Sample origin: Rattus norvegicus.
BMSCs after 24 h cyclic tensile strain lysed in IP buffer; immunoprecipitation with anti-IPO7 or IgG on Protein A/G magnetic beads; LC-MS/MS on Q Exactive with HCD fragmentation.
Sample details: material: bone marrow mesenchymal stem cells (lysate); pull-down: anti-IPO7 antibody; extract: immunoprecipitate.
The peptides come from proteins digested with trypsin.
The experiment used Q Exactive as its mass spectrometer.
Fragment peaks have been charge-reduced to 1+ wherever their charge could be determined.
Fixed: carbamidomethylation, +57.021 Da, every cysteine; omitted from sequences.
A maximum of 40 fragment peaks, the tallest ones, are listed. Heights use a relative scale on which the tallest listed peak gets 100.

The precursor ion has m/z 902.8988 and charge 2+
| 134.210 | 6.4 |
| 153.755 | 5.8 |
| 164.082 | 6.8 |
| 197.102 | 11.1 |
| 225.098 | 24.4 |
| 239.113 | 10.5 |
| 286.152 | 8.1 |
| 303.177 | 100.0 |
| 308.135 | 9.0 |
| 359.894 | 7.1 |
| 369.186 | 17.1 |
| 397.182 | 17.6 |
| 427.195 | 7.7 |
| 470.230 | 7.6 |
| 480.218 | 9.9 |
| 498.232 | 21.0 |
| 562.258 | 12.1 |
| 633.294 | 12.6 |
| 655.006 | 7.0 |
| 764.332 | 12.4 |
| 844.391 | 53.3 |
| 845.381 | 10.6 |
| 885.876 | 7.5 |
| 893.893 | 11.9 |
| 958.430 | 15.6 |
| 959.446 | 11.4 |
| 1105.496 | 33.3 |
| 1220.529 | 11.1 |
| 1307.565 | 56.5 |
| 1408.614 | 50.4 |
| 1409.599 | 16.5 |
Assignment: ATSHTSDFNPNAGSDQR
Posterior probability: 99%
Alternatives: -
Chemical formula: C72H109N25O30
Theoretical neutral mass: 1803.7772 Da
Mass error: +3.2 ppm
Explained intensity: 84%
Protein match: Ataxin 2 (Atxn2, A0A8I5ZRB2)
Location: 629-645
Neutral mass: 1803.783 Da
Peak identities:
| 134.210 | 6.4 | [none]
| 153.755 | 5.8 | [none]
| 164.082 | 6.8 | [none]
| 197.102 | 11.1 | [internal SH-CO]
| 225.098 | 24.4 | [internal SH]
| 239.113 | 10.5 | [internal HT]
| 286.152 | 8.1 | [y2-NH3+]
| 303.177 | 100.0 | [y2+]
| 308.135 | 9.0 | [none]
| 359.894 | 7.1 | [none]
| 369.186 | 17.1 | [a4+]
| 397.182 | 17.6 | [b4+]
| 427.195 | 7.7 | [internal TSHT]
| 470.230 | 7.6 | [none]
| 480.218 | 9.9 | [b5-H2O+]
| 498.232 | 21.0 | [b5+]
| 562.258 | 12.1 | [y5+]
| 633.294 | 12.6 | [y6+]
| 655.006 | 7.0 | [none]
| 764.332 | 12.4 | [y14-H2O++]
| 844.391 | 53.3 | [y8+]
| 845.381 | 10.6 | [none]
| 885.876 | 7.5 | [none]
| 893.893 | 11.9 | [precursor-H2O++]
| 958.430 | 15.6 | [y9+]
| 959.446 | 11.4 | [none]
| 1105.496 | 33.3 | [y10+]
| 1220.529 | 11.1 | [y11+]
| 1307.565 | 56.5 | [y12+]
| 1408.614 | 50.4 | [y13+]
| 1409.599 | 16.5 | [none]